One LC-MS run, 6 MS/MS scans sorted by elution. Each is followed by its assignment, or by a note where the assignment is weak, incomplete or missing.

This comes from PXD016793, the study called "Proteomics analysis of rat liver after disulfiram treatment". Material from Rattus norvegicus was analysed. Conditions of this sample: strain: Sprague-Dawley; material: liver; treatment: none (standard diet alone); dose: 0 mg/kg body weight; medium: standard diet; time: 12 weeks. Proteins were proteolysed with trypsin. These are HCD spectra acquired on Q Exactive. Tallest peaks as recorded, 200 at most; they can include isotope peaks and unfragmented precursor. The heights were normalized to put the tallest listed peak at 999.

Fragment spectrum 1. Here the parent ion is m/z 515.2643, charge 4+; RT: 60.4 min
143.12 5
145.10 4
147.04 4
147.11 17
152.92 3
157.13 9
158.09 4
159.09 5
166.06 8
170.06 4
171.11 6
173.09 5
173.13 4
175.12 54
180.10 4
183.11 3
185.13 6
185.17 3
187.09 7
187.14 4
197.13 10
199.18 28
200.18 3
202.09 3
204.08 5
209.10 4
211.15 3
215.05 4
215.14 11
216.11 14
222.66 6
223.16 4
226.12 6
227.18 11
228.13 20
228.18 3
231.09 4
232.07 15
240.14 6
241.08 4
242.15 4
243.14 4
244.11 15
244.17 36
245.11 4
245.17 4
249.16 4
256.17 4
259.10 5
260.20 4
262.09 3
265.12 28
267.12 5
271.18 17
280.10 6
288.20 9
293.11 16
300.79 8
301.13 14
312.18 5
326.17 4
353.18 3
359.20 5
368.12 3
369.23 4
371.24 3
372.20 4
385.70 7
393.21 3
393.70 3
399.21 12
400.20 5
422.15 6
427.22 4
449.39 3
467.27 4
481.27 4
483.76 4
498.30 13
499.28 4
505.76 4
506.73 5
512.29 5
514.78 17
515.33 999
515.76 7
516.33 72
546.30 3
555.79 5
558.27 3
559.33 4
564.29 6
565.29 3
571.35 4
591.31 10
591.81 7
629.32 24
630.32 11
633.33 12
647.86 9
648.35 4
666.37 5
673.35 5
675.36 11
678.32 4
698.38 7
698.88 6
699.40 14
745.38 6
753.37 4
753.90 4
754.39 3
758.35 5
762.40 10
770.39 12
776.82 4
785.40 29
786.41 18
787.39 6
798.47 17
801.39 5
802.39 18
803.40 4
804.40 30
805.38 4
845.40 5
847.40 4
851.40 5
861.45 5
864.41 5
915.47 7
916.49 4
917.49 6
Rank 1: YEELQTLAGKH(cam)GDDLRR
How sure: 35%
Next best: YEELQTLAGK(cam)HGDDLRR 30%
Annotation (top candidate): y1 (175.12), a2 (265.12), b2 (293.11), y10 2+ (591.31), y13 2+ (762.40), y11 2+ (647.86), y12 2+ (698.38), y10 2+ isotope (591.81), y3 2+ (222.66), b3 (422.15), y12 2+ isotope (698.88), y9 2+ (555.79), b15 2+ (864.41), y3 2+ isotope (223.16), y13-NH3 2+ (753.90), y1-NH3 (158.09), y4 (559.33), y14 3+ (546.30)

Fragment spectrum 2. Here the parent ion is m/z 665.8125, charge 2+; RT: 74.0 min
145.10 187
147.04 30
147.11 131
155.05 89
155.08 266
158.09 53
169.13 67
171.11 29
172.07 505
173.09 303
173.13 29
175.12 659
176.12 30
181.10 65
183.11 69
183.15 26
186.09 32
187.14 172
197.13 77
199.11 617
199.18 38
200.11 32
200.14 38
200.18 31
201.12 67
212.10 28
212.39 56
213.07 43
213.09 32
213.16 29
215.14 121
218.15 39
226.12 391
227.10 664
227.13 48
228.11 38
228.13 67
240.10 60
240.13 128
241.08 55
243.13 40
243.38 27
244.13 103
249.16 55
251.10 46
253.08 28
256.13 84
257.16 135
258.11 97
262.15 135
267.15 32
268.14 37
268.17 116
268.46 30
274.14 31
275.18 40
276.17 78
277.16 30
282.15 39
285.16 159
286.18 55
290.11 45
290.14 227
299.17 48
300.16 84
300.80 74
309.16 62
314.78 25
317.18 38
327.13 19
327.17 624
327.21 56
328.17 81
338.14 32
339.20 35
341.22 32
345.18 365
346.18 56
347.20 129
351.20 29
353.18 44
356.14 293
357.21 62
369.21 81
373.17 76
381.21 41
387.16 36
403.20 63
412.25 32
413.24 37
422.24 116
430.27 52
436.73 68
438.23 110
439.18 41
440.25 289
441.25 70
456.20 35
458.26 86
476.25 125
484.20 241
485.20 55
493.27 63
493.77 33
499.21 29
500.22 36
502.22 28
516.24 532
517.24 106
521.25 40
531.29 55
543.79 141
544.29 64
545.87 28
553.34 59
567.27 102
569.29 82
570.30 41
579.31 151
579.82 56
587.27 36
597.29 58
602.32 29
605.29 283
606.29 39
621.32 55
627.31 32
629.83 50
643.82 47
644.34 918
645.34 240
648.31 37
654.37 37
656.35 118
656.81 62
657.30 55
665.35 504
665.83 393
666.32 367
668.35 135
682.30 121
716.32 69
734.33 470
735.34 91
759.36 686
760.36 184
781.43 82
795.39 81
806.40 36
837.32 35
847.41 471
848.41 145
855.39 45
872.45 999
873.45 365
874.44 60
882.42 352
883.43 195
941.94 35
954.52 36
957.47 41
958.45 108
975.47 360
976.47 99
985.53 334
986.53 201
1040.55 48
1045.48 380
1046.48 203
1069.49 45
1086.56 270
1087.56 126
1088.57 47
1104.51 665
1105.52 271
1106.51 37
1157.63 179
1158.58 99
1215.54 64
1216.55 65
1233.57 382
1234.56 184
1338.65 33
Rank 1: PEEQLEEEATR
How sure: 99%
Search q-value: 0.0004
Annotation: y9 (1104.51), b2 (227.10), y1 (175.12), a2 (199.11), y7 (847.41), y6 (734.33), y10 (1233.57), y8 (975.47), b3 (356.14), y5 (605.29), y9 isotope (1105.52), b4 (484.20), y10 isotope (1234.56), y7 isotope (848.41), y3 (347.20), y4 (476.25), y8-NH3 (958.45), y8 isotope (976.47), y6 isotope (735.34), a5 (569.29), y2 (276.17), y6-H2O (716.32), y10-H2O isotope (1216.55), y10-H2O (1215.54), p-H2O 2+ (656.81), b5 (597.29), b4 isotope (485.20), p-NH3 2+ (657.30), y1-NH3 (158.09), y8-H2O (957.47), y5 isotope (606.29), b2 isotope (228.11), y9 2nd isotope (1106.51), a2 isotope (200.11), b3-H2O (338.14), y1 isotope (176.12)

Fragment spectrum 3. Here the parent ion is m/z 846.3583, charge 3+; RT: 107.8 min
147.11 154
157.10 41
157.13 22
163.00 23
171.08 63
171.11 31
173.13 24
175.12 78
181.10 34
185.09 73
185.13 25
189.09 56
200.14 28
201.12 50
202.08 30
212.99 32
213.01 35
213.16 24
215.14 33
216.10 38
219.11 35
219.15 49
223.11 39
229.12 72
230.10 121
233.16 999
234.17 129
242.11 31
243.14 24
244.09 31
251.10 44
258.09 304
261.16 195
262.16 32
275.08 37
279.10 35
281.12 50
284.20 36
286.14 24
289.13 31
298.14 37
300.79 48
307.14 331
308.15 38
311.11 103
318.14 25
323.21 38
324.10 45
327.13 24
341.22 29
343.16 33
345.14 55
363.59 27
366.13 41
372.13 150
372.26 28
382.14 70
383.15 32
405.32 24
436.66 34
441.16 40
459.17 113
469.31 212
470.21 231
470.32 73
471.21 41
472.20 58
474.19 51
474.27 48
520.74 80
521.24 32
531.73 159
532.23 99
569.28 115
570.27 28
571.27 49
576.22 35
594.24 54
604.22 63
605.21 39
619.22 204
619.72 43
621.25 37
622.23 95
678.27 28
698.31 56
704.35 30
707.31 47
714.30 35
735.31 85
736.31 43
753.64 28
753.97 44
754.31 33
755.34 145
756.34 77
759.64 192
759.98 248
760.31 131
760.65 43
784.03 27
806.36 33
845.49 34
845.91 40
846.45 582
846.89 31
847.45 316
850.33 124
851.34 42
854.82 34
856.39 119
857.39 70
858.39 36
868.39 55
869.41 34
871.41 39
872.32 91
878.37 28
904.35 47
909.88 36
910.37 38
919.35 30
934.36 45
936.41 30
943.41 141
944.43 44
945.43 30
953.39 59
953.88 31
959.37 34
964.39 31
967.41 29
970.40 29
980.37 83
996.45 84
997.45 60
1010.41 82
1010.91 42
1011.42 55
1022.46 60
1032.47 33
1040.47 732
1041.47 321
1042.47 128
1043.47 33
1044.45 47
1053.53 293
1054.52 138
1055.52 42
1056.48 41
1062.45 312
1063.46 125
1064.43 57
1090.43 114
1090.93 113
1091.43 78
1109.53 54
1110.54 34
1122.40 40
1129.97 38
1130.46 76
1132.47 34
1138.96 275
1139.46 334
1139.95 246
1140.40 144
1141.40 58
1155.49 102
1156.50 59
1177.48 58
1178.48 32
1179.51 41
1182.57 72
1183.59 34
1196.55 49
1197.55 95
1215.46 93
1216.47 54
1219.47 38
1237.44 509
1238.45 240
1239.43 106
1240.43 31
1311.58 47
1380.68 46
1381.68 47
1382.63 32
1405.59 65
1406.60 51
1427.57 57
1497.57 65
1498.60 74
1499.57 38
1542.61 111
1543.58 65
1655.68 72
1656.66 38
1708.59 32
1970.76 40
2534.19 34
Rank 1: FLPC(cam)NSYIDSYDPSTGEVYC(cam)K with a sodium ion in place of a proton (+21.982 Da); the site is not settled
How sure: 90%
Annotation: a2 (233.16), y9 (1040.47), y19 2+ isotope (1139.46), y2 (307.14), y9 isotope (1041.47), int(PC(cam)) (258.09), y19 2+ (1138.96), y19 3+ isotope (759.98), y19 2+ 2nd isotope (1139.95), y3 (470.21), b2 (261.16), y19 3+ (759.64), y1 (147.11), int(PC(cam)N) (372.13), y6 (755.34), y8 (943.41), y19 3+ 2nd isotope (760.31), a2 isotope (234.17), y9 2nd isotope (1042.47), y7 (856.39), y4 (569.28), y18 2+ (1090.43), y18 2+ isotope (1090.93), int(PC(cam)NS) (459.17), y13 (1542.61), int(PC(cam)NSY) (622.23), int(PC(cam)NSYI) (735.31), y17 2+ (1010.41), y9 2+ (520.74), y18 2+ 2nd isotope (1091.43), y6 isotope (756.34), int(PS) (185.09), int(ID) (229.12), y14 (1655.68), y7 isotope (857.39), int(ST-H2O) (171.08), y9-H2O (1022.46), y16 2+ (953.39), y10 (1177.48), int(PSTGE) (472.20), y12 (1427.57), y5 (698.31), int(ST) (189.09), int(ID-CO) (201.12), int(PSTGEV) (571.27), int(YC(cam)) (324.10), int(SY) (251.10), y8 isotope (944.43), y19 3+ 3rd isotope (760.65), int(PC(cam)NSYI) isotope (736.31), y17 2+ isotope (1010.91), y3 isotope (471.21), b10-H2O (1179.51), int(PS-CO) (157.10), int(SY-CO) (223.11), y2 isotope (308.15), int(C(cam)N) (275.08), y15 2+ (909.88), y7 2nd isotope (858.39), y12 2+ (714.30), y9 3rd isotope (1043.47), b2 isotope (262.16), y10 isotope (1178.48), y2-H2O (289.13), y8 2nd isotope (945.43), int(NS) (202.08)

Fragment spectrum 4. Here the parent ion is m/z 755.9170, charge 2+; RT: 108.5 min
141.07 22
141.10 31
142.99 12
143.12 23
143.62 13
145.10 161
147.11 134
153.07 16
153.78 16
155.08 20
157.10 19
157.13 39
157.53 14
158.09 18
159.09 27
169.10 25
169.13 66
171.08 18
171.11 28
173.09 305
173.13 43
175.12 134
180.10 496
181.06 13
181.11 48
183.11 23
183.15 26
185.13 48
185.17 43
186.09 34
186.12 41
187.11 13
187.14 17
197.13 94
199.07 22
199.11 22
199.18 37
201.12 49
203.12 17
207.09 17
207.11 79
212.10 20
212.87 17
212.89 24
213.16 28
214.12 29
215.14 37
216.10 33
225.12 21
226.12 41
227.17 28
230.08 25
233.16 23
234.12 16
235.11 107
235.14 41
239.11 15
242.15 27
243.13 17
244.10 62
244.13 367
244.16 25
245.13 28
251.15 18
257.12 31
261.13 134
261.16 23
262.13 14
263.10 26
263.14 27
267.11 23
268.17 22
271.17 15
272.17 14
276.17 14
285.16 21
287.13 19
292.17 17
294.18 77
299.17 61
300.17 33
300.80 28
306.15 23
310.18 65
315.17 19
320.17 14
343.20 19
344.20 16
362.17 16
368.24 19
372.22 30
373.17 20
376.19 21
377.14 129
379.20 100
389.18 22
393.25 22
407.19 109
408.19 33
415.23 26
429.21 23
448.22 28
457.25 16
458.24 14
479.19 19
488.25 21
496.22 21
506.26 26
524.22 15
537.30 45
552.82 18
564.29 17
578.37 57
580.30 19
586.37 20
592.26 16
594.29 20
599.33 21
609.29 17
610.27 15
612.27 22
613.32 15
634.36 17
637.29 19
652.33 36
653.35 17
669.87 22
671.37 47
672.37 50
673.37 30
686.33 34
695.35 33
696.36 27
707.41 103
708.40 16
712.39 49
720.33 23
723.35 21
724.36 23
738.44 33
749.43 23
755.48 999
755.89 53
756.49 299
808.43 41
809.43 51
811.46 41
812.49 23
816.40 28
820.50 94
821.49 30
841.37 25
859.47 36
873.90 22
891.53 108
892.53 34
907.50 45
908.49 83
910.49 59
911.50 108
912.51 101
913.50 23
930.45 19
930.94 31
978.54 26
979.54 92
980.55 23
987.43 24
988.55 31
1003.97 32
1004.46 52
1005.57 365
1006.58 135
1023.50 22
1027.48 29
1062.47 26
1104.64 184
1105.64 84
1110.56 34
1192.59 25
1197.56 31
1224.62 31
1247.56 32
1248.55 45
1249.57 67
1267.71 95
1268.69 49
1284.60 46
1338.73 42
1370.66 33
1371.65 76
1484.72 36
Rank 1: TAAYVNAIEK(cam)VFK
How sure: 75%
Annotation: b3 (244.13), y8 (1005.57), b2 (173.09), y9 (1104.64), a2 (145.10), y8 isotope (1006.58), y1 (147.11), b4 (407.19), y7 (891.53), y5 (707.41), a4 (379.20), y10 (1267.71), y6 (820.50), y9 isotope (1105.64), y2 (294.18), int(NAI) (299.17), y4 (578.37), b3-H2O (226.12), y7 isotope (892.53), b4 isotope (408.19), y8-NH3 (988.55), b3 isotope (245.13), int(AYVN) (448.22), b5 (506.26), int(AAY) (306.15), y11 2+ (669.87), b4-H2O (389.18), y3 (393.25), int(VNA) (285.16), b5-H2O (488.25), b2-H2O (155.08), y9 2+ (552.82), y10 2+ (634.36), y2-H2O (276.17)

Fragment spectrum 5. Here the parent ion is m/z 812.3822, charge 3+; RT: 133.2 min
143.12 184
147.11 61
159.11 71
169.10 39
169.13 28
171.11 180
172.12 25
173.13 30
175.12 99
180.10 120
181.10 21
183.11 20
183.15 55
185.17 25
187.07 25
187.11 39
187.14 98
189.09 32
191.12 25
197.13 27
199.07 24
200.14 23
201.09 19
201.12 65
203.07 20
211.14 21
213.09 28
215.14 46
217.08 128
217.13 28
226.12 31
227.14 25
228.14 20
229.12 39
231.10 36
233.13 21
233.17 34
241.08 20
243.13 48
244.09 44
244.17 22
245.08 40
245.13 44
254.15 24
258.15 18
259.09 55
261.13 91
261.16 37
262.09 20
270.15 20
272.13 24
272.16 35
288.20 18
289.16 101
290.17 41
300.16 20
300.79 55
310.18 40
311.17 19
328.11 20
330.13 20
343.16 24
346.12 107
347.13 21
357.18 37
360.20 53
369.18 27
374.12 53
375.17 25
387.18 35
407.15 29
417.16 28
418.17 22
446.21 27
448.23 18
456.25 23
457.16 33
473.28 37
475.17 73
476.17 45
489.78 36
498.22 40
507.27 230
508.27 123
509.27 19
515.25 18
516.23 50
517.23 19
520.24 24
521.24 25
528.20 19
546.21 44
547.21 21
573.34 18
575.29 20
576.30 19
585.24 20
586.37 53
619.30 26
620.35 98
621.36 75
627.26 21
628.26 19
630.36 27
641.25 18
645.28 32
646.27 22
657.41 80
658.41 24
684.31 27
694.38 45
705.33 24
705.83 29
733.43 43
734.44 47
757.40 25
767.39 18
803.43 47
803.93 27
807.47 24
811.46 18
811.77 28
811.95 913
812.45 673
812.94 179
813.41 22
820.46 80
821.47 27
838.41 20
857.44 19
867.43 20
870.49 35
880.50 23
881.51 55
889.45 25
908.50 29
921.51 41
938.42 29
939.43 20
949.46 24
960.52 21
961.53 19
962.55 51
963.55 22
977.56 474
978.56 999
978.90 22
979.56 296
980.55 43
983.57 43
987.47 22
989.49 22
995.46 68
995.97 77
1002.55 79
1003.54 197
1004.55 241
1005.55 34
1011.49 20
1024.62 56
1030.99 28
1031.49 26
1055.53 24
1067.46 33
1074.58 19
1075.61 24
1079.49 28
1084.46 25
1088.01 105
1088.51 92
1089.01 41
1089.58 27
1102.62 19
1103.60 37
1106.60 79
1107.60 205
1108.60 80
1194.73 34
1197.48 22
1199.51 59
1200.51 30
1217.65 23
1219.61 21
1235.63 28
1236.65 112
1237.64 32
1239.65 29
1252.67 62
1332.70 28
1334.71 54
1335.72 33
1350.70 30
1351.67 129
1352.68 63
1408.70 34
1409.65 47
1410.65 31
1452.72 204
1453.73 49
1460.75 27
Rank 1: IM(ox)NAGQEEGIDNFGTYALNALR + a sodium ion in place of a proton (+21.982 Da) (site open)
How sure: 90%
Annotation: y9 (978.56), y9 isotope (979.56), y10-H2O (1107.60), y20 2+ (1088.01), y1 (175.12), y20 2+ isotope (1088.51), b2 (261.13), y6 (657.41), y7 (820.46), y18 2+ (995.46), y5 (586.37), y7-NH3 (803.43), y9 2nd isotope (980.55), y8 (921.51), y4 (473.28), y11 (1239.65), y19 2+ (1030.99), y20-NH3 2+ (1079.49), y7 isotope (821.47), b4 (446.21), b2-CH4SO (197.13), y19 2+ isotope (1031.49), b3 (375.17), int(IDN) (343.16), y6 isotope (658.41), a2 (233.13), y9-H2O (960.52), y15 2+ (838.41), y9-H2O isotope (961.53), b3-CH4SO (311.17), y2 (288.20)

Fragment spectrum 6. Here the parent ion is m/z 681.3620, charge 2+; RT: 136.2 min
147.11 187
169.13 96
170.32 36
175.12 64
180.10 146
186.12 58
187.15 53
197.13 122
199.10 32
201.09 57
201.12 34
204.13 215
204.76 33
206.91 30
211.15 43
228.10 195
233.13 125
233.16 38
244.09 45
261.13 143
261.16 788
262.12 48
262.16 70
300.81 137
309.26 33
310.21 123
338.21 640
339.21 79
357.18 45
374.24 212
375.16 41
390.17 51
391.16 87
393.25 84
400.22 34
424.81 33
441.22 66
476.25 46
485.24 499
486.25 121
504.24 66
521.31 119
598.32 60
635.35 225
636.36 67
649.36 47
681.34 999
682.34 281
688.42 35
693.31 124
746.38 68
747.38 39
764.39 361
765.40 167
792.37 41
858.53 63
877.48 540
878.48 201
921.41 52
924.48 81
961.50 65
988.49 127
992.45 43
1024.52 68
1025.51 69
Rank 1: (pyro)-ELLM(ox)LENFIGGK
How sure: 75%
Annotation: y3 (261.16), b3 (338.21), y8 (877.48), b4 (485.24), y7 (764.39), y6 (635.35), y2 (204.13), y4 (374.24), y8 isotope (878.48), y1 (147.11), y7 isotope (765.40), int(LM(ox)) (261.13), b8 (988.49), int(LM(ox)-CO) (233.13), a3 (310.21), a2 (197.13), b4 isotope (486.25), y5 (521.31), int(ENF) (391.16), b8-CH4SO (924.48), b3 isotope (339.21), y3 isotope (262.16), y9 isotope (1025.51), y7-H2O (746.38), y9 (1024.52), y6 isotope (636.36), y2-H2O (186.12), p-CH4SO 2+ (649.36), int(EN) (244.09), int(LEN) (357.18), y7-H2O isotope (747.38)